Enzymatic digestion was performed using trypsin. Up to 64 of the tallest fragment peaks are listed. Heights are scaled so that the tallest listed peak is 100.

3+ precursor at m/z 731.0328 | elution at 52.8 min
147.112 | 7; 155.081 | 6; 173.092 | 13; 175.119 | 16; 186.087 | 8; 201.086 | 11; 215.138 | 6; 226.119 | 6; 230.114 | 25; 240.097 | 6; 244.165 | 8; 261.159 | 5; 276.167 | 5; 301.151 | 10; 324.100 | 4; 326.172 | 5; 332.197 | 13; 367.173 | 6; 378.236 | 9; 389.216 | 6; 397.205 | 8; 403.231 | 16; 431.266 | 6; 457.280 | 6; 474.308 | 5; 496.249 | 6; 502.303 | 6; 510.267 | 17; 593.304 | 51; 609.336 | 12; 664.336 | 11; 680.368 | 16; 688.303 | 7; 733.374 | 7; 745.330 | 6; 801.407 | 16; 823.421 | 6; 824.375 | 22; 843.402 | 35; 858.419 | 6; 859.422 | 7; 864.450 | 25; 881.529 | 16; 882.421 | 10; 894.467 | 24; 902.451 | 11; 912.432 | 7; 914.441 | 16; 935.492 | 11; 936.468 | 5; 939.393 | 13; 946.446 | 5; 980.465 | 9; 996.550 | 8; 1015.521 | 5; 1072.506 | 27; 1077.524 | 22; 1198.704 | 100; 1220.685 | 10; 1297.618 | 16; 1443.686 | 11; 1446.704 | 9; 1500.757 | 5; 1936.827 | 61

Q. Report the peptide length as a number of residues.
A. It has 21 residues.

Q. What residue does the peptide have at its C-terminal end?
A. R, arginine.

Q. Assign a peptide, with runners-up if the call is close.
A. AEATTLHVAPQGTAM[Dioxidation]AVSTFR
How sure: 90%

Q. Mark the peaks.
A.
- 843.402: y7
- 1072.506: y10
- 230.114: int(GTA)
- 894.467: b9
- 510.267: y4
- 1297.618: y12
- 914.441: y8
- 175.119: y1
- 680.368: y6
- 173.092: a2
- 609.336: y5
- 664.336: y19^3
- 201.086: b2
- 823.421: b8